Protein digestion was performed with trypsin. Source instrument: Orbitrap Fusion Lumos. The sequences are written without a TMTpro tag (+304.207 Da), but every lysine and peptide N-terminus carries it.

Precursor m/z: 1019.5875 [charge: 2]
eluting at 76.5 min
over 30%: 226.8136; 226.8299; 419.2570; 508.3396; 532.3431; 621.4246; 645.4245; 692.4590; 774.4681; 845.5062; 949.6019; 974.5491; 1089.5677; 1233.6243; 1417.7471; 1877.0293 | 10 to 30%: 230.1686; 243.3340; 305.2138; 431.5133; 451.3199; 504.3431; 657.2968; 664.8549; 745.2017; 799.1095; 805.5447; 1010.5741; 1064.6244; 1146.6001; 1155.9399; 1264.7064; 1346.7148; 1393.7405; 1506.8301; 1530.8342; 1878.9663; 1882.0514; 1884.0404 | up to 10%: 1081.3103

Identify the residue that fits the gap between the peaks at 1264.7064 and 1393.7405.
The gap equals 129.0341 and corresponds to glutamate (E), which has a residue mass of 129.0426.

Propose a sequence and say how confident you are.
NILEAEDGSIALGK
Confidence in the match: confident

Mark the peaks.
y1 = 451.3199, y2 = 508.3396, y3 = 621.4246, y4 = 692.4590, y5 = 805.5447, y7 = 949.6019, y8 = 1064.6244, y10 = 1264.7064, y11 = 1393.7405, y12 = 1506.8301, b1 = 419.2570, b2 = 532.3431, b3 = 645.4245, b4 = 774.4681, b5 = 845.5062, b6 = 974.5491, b7 = 1089.5677, b8 = 1146.6001, b9 = 1233.6243, b10 = 1346.7148, b11 = 1417.7471, b12 = 1530.8342, a2 = 504.3431, prec-H2O^2+ = 1010.5741, whole tag = 305.2138